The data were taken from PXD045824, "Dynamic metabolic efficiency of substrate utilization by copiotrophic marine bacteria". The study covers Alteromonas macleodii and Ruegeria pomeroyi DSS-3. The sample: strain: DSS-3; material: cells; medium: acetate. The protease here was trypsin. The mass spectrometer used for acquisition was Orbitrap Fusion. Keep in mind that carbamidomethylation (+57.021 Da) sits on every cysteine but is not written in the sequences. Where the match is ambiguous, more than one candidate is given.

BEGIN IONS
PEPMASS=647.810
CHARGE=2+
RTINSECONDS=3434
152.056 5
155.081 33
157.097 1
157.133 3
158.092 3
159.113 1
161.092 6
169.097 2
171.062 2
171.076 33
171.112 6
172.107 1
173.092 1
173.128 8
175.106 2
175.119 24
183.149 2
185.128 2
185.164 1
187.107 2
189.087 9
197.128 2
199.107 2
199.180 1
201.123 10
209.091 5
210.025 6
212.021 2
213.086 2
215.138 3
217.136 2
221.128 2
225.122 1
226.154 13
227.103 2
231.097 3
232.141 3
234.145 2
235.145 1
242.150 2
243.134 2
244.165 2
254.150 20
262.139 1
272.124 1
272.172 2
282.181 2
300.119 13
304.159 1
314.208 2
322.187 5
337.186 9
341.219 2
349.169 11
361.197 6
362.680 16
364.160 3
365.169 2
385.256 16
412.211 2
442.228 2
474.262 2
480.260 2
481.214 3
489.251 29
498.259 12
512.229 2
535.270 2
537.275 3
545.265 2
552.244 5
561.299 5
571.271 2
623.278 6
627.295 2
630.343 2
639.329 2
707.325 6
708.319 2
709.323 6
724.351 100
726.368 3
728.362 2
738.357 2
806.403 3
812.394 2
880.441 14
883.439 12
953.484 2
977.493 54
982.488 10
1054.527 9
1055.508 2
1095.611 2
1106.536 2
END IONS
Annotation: 175.119 is y1+; 361.197 is y2+; 498.259 is y3+; 627.295 is y4+; 724.351 is y5+; 362.680 is y5++; 412.211 is y6++; 880.441 is y7+; 977.493 is y8+; 489.251 is y8++; 1106.536 is y9+; 189.087 is b2+; 571.271 is b6+; 158.092 is y1-NH3+; 707.325 is y5-NH3+; 171.076 is b2-H2O+; 300.119 is b3-H2O+; 161.092 is a2+; 155.081 is internal PG; 157.097 is internal GV; 197.128 is internal VP; 199.107 is internal EP-CO; 209.091 is internal EP-H2O; 213.086 is internal TE-H2O; 227.103 is internal EP; 231.097 is internal TE; 254.150 is internal PGV; 364.160 is internal PEH
Interpretation: STEPGVPEHWR
Match probability: 99%
Alternatives: none found
Chemical formula: C57H83N17O18
Theoretical neutral mass: 1293.6102 Da
Share of listed intensity explained: 63%
Cleavages seen: 9 of 10
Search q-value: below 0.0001
Taxon: Ruegeria pomeroyi
Observed mass: 1293.605 Da
Residues whose order the peaks leave open: S1-T2